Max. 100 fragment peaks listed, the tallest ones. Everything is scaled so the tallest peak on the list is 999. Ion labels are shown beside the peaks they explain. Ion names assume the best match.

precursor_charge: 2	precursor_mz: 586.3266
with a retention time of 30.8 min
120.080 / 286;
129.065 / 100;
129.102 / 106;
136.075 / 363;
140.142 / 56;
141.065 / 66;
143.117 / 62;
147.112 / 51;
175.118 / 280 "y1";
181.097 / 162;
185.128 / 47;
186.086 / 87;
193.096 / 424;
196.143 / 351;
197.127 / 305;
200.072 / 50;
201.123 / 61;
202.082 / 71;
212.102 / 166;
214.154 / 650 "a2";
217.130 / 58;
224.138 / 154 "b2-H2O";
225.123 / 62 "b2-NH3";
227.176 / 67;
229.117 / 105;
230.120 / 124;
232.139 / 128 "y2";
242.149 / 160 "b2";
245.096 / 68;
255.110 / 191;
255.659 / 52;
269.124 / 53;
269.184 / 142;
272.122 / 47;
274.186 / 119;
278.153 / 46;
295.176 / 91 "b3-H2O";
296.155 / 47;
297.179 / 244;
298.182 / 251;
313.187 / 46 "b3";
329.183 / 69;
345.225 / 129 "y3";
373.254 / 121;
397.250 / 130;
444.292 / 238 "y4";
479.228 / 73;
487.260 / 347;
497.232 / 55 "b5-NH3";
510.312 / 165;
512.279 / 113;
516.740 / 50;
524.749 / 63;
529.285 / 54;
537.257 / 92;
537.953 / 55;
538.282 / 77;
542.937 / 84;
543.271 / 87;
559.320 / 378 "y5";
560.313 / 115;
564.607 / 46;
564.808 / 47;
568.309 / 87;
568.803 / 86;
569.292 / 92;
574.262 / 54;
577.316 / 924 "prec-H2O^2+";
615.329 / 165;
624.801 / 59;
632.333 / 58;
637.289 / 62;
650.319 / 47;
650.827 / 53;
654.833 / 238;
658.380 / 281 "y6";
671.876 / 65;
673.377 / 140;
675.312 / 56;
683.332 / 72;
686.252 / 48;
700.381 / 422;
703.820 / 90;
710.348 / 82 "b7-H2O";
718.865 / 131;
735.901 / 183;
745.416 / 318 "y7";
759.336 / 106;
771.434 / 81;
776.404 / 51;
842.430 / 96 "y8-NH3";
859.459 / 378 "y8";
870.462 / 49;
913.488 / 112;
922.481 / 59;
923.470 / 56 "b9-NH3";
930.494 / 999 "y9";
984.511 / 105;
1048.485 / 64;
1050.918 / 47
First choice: QIANSVDVIGR (near certain)
Chemical formula: C49H86N16O17 | Monoisotopic mass: 1170.6357 Da | Intensity explained: 38% | Cleavages seen: 9 of 10 | Species: Caenorhabditis elegans | Neutral mass: 1170.639 Da | Order not fixed by the main ion series: Q1-I2

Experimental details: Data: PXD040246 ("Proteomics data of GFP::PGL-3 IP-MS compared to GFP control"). Sample source (organism): Caenorhabditis elegans. Sample conditions: material: embryos; treatment: heat stress (26 °C); extract: GFP-Trap immunoprecipitation. Digested with trypsin. MS/MS on Orbitrap Exploris 480, fragmentation by HCD.